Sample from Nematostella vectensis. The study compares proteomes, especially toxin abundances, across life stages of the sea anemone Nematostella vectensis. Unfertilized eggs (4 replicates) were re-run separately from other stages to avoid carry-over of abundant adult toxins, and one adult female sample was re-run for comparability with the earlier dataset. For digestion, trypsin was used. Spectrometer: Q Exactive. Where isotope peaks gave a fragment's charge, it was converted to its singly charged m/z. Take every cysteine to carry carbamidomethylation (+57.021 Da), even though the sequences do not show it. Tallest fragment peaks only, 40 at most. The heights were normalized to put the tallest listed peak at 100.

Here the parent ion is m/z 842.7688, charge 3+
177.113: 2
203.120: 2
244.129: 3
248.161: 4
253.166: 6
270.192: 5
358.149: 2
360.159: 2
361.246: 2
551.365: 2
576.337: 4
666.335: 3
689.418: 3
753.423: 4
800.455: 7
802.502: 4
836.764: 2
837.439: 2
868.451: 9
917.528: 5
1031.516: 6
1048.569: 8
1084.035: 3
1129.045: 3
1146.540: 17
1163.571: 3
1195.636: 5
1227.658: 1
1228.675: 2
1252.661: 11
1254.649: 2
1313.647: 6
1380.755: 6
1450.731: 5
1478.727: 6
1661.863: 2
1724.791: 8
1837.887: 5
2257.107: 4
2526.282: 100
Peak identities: 2526.282 prec, 1146.540 b10, 1252.661 y11, 868.451 b8, 1048.569 y9, 1724.791 b15, 1313.647 b12-H2O, 1031.516 b9, 1380.755 y12, 253.166 b2-NH3, 1478.727 b13, 1837.887 b16, 1195.636 y10, 917.528 y8, 1450.731 a13, 270.192 b2, 2257.107 y20, 753.423 b7, 802.502 y7, 248.161 y2, 576.337 y5, 666.335 b12 2+, 689.418 y6, 1129.045 y20 2+, 244.129 int N[Deamidated]K, 361.246 y3, 360.159 int MDL, 551.365 b5, 836.764 prec-H2O 3+
Best candidate: LRPLASDDYN[Deamidated]KGFMDLLSQLTK
Confidence: 99%
Also possible: none
Modified residues: deamidation on N10
Formula: C112H180N28O36S
Calculated mass: 2525.2836 Da
Mass error: +0.4 ppm
Backbone bonds with an ion: 15 of 21
Source protein: Glucosamine 6-phosphate N-acetyltransferase (NEMVEDRAFT_v1g107874, A7S7U8)
Residues: 40-61
Taxon: Nematostella vectensis
Precursor neutral mass: 2525.285 Da
Stretches of unproven order: L1-R2, P3-A5, S6-D7, S18-Q19, T21-K22